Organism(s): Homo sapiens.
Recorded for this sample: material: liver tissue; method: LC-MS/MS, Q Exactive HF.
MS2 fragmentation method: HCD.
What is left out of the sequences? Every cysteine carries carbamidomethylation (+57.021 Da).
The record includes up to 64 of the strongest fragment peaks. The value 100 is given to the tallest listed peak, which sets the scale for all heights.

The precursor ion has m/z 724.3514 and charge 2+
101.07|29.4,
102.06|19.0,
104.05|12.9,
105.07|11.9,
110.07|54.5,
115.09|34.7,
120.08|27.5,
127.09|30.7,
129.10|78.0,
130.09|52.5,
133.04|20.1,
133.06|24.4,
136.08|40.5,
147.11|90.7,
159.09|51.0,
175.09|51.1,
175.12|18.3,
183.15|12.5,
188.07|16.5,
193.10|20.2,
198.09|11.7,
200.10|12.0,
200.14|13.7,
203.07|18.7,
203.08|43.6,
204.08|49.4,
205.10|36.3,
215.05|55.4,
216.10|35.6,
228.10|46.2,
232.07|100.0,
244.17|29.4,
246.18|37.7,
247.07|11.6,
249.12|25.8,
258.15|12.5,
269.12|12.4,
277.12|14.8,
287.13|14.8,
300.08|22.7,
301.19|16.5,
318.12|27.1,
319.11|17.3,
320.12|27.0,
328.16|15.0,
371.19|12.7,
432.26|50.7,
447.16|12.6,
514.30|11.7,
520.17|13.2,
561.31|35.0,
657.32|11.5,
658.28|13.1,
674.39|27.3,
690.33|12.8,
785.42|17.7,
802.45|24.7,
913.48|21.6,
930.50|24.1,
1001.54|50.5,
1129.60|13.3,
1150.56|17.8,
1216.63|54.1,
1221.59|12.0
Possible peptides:
1. ACSQAQQLEWVK (prob. 99%)
Modifications: only the fixed ones
Chemical formula: C62H98N18O20S
Theoretical neutral mass: 1446.6925 Da
Intensity explained: 51%
Species: Homo sapiens
Precursor neutral mass: 1446.688 Da
Fragment matches:
mz,ion
147.11,y1 +K
246.18,y2 +V
432.26,y3 +W
561.31,y4 +E
674.39,y5 +L
802.45,y6 +Q
930.50,y7 +Q
1001.54,y8 +A
1129.60,y9 +Q
1216.63,y10 +S
232.07,b2 +AC
319.11,b3 +S
447.16,b4 +Q
129.10,y1-H2O
130.09,y1-NH3
785.42,y6-NH3
913.48,y7-NH3
204.08,a2
269.12,internal-SQA-H2O
287.13,internal-SQA
328.16,internal-QAQ
371.19,internal-QLE
101.07,imm. Q
102.06,imm. E
133.04,imm. C(cam)
159.09,imm. W